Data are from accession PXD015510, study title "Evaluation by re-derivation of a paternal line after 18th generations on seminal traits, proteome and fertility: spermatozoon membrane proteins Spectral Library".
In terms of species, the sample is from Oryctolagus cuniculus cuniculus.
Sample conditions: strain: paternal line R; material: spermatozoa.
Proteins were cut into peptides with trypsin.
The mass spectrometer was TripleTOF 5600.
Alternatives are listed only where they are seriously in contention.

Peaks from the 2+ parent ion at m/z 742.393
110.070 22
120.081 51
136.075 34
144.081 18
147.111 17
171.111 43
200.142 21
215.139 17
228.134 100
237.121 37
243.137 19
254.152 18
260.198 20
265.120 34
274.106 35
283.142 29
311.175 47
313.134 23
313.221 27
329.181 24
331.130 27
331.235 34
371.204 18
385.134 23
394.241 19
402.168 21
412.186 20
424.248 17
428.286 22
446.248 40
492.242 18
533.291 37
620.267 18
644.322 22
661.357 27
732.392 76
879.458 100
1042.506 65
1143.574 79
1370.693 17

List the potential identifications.
1. IGGLTYFAQSDALK, 99%

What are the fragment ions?
immonium F 120.081 | immonium Y 136.075 | y1 147.111 | b2 171.111 | a3 200.142 | int. LT 215.139 | b3 228.134 | y2 260.198 | int. TY 265.120 | int. SDA 274.106 | y3-H2O 313.221 | int. GGLT 329.181 | y3 331.235 | int. TYF 412.186 | b5-H2O 424.248 | y5 533.291 | y6-NH3 644.322 | y6 661.357 | y7 732.392 | y8 879.458 | y9 1042.506 | y10 1143.574 | y13 1370.693

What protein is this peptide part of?
Long-chain-fatty-acid--CoA ligase ACSBG2 (ACSBG2, G1SYQ7), residues 309 to 322.

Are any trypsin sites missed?
Zero.

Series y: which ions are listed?
y1, y2, y3, y5, y6, y7, y8, y9, y10 and y13.

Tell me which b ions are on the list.
b2 and b3.